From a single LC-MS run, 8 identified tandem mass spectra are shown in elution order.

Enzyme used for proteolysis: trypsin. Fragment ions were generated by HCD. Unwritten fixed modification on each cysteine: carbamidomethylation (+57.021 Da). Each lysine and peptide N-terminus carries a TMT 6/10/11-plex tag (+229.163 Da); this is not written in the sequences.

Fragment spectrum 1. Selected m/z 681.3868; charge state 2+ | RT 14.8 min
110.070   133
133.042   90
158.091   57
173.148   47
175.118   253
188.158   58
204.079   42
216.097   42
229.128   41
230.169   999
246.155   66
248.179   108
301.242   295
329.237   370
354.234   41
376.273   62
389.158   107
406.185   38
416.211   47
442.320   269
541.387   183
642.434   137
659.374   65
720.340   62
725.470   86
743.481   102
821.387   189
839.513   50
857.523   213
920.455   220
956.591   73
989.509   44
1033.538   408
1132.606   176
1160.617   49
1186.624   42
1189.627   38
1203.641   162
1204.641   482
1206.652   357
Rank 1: VLVTTNVCAR
How sure: 0.99
Share of listed intensity explained: 70%
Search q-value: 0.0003
Peak annotations: 133.042 is imm. C(cam), 158.091 is y1-NH3+, 175.118 is y1+, 216.097 is TN internal, 229.128 is y2-NH3+, 230.169 is intact tag, 246.155 is y2+, 301.242 is a1+, 329.237 is b1+, 389.158 is y3-NH3+, 406.185 is y3+, 416.211 is VTTN internal, 442.320 is b2+, 541.387 is b3+, 642.434 is b4+, 720.340 is y6+, 725.470 is b5-H2O+, 743.481 is b5+, 821.387 is y7+, 839.513 is b6-H2O+, 857.523 is b6+, 920.455 is y8+, 956.591 is b7+, 1033.538 is y9+

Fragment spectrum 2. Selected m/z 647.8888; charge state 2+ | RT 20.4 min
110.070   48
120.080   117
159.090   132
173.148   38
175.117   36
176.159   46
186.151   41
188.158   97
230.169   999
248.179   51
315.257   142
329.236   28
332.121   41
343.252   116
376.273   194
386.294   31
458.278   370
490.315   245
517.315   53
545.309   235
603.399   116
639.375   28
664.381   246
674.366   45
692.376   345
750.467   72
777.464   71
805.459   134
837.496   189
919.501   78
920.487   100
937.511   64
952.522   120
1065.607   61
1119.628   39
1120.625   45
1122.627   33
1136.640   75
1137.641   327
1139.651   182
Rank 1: LDSFINK
How sure: 0.99
Share of listed intensity explained: 72%
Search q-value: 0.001
Peak annotations: 120.080 is imm. F, 230.169 is intact tag, 315.257 is a1+, 343.252 is b1+, 376.273 is y1+, 458.278 is b2+, 490.315 is y2+, 517.315 is a3+, 545.309 is b3+, 603.399 is y3+, 639.375 is precursor-NH3++, 664.381 is a4+, 674.366 is b4-H2O+, 692.376 is b4+, 750.467 is y4+, 777.464 is a5+, 805.459 is b5+, 837.496 is y5+, 919.501 is b6+, 952.522 is y6+

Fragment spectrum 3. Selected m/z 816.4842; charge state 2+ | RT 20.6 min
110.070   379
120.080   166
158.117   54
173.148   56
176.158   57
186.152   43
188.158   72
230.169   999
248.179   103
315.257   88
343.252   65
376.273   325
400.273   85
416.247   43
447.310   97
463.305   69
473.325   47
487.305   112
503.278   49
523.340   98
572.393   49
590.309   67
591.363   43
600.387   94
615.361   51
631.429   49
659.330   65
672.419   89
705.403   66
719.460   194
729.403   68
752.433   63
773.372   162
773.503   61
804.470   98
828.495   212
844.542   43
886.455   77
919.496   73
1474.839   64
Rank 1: IGSLIDVNQSK
How sure: 0.99
Share of listed intensity explained: 51%
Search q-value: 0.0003
Peak annotations: 230.169 is intact tag, 315.257 is a1+, 343.252 is b1+, 376.273 is y1+, 400.273 is b2+, 463.305 is y2+, 487.305 is b3+, 572.393 is a4+, 591.363 is y3+, 600.387 is b4+, 705.403 is y4+, 804.470 is y5+, 828.495 is b6+, 919.496 is y6+

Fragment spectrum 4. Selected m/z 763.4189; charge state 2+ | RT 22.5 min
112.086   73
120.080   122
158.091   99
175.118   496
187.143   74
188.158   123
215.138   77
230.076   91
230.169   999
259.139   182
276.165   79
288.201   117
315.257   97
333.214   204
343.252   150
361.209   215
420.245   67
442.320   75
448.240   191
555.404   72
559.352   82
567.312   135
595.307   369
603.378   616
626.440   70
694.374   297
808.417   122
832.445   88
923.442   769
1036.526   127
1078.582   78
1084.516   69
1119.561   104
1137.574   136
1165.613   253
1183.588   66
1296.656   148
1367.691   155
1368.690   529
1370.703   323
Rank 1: LVLAACSPYFR
How sure: 0.99
Share of listed intensity explained: 29%
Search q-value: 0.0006
Peak annotations: 112.086 is imm. R-NH3, 120.080 is imm. F, 158.091 is y1-NH3+, 175.118 is y1+, 230.169 is intact tag, 315.257 is a1+, 343.252 is b1+, 442.320 is b2+, 555.404 is b3+, 626.440 is b4+, 1084.516 is y9+, 1183.588 is y10+

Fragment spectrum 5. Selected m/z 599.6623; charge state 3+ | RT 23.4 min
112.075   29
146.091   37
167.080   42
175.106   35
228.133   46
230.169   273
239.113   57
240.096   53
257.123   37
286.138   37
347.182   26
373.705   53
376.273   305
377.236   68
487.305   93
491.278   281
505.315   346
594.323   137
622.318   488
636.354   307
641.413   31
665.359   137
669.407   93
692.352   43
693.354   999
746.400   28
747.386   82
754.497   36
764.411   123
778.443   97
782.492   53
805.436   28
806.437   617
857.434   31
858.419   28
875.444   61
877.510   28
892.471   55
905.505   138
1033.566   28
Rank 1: FNMALVQQMEK
How sure: 0.99
Share of listed intensity explained: 88%
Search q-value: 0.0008
Peak annotations: 228.133 is VQ internal, 230.169 is intact tag, 257.123 is QQ internal, 373.705 is y4-H2O++, 376.273 is y1+, 377.236 is b1+, 487.305 is y2-H2O+, 491.278 is b2+, 505.315 is y2+, 594.323 is a3+, 622.318 is b3+, 636.354 is y3+, 665.359 is a4+, 693.354 is b4+, 746.400 is y4-H2O+, 747.386 is y4-NH3+, 764.411 is y4+, 778.443 is a5+, 806.437 is b5+, 875.444 is y5-NH3+, 877.510 is a6+, 892.471 is y5+, 905.505 is b6+, 1033.566 is b7+

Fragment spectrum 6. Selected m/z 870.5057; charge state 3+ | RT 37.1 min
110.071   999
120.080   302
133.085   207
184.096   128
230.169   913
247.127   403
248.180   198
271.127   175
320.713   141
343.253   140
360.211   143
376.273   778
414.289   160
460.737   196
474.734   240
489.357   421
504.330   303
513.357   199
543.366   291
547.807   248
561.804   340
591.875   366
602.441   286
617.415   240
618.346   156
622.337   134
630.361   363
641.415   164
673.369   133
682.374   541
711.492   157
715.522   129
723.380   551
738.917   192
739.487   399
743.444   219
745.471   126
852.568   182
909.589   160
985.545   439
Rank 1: ALVQTQDHLQLFLQQLAGK
How sure: 0.98
Share of listed intensity explained: 50%
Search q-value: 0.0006
Peak annotations: 110.071 is imm. H, 120.080 is imm. F, 230.169 is intact tag, 376.273 is y1+, 414.289 is b2+, 504.330 is y3+, 513.357 is b3+, 561.804 is b8++, 617.415 is y4+, 618.346 is b9++, 641.415 is b4+, 673.369 is b10-H2O++, 682.374 is b10++, 738.917 is b11++, 745.471 is y5+, 985.545 is b7+

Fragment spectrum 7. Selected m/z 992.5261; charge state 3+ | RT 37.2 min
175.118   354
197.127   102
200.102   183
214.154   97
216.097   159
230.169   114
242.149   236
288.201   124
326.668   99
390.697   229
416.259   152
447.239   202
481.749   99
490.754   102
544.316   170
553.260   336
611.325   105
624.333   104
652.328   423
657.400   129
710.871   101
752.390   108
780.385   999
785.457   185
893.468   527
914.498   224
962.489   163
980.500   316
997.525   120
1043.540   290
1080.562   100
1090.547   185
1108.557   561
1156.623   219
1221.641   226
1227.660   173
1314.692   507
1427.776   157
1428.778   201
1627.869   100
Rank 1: YCVQLSQIQAQISALEEQLQQIR
How sure: 0.99
Share of listed intensity explained: 86%
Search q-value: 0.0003
Peak annotations: 175.118 is y1+, 200.102 is QA internal, 214.154 is QL-CO internal, 216.097 is SQ internal, 230.169 is intact tag, 242.149 is QL internal, 288.201 is y2+, 416.259 is y3+, 544.316 is y4+, 553.260 is b2+, 624.333 is a3+, 652.328 is b3+, 657.400 is y5+, 752.390 is a4+, 780.385 is b4+, 785.457 is y6+, 893.468 is b5+, 914.498 is y7+, 962.489 is b6-H2O+, 980.500 is b6+, 1043.540 is y8+, 1080.562 is a7+, 1090.547 is b7-H2O+, 1108.557 is b7+, 1156.623 is y9+, 1221.641 is b8+, 1227.660 is y10+, 1314.692 is y11+, 1427.776 is y12+, 1428.778 is y12+ 13C

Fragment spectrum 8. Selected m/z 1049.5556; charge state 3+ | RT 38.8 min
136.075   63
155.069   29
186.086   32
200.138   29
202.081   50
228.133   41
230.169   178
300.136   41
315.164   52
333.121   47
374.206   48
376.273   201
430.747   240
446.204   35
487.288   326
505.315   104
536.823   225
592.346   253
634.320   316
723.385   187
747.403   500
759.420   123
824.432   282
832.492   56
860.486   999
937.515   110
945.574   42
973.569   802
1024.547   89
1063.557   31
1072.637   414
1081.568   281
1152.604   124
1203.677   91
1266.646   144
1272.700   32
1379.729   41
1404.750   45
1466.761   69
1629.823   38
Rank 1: TTSDLLLVMSNLYSLNAGSLTMSEK
How sure: 0.99
Share of listed intensity explained: 85%
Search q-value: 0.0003
Peak annotations: 136.075 is imm. Y, 186.086 is NA internal, 200.138 is NL-CO internal, 202.081 is SN internal, 228.133 is NL internal, 230.169 is intact tag, 315.164 is SNL internal, 333.121 is MSN internal, 376.273 is y1+, 446.204 is MSNL internal, 505.315 is y2+, 592.346 is y3+, 634.320 is b4+, 723.385 is y4+, 747.403 is b5+, 824.432 is y5+, 832.492 is a6+, 860.486 is b6+, 937.515 is y6+, 945.574 is a7+, 973.569 is b7+, 1024.547 is y7+, 1063.557 is y8-H2O+, 1072.637 is b8+, 1081.568 is y8+, 1152.604 is y9+, 1203.677 is b9+, 1266.646 is y10+, 1272.700 is b10-H2O+, 1379.729 is y11+, 1404.750 is b11+, 1466.761 is y12+, 1629.823 is y13+